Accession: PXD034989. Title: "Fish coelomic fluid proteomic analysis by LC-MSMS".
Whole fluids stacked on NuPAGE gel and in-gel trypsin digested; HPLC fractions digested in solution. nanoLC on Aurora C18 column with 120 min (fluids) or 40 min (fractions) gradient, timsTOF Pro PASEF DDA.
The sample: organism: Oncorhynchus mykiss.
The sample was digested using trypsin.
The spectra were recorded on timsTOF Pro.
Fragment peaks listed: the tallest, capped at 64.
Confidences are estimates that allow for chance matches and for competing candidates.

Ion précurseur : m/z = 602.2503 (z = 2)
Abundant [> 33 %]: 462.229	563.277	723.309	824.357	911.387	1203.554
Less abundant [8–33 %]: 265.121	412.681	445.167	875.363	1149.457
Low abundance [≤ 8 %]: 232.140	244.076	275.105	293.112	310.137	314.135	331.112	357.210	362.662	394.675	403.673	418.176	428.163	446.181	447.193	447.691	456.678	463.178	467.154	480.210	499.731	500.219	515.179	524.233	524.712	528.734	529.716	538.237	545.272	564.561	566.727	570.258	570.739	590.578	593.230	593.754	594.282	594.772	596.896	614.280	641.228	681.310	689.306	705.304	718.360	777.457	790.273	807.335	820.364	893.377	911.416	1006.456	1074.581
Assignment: EYSTC[+57.0215]TTEGR
Probability: 0.99
Mods: carbamidomethylation on C5 | Calculated mass: 1202.4874 Da | Precursor mass error: -1.1 ppm | Neutral mass: 1202.486 Da
Interpreted peaks: 911.39: y8, 723.31: y6, 824.36: y7, 563.28: y5, 462.23: y4, 265.12: a2, 412.68: y7²⁺, 807.34: y7-NH3, 463.18: b4-H2O, 705.30: y6-H2O, 275.11: b2-H2O, 403.67: y7-H2O²⁺, 893.38: y8-H2O, 545.27: y5-H2O, 293.11: b2, 232.14: y2, 641.23: b5, 447.19: y8-H2O²⁺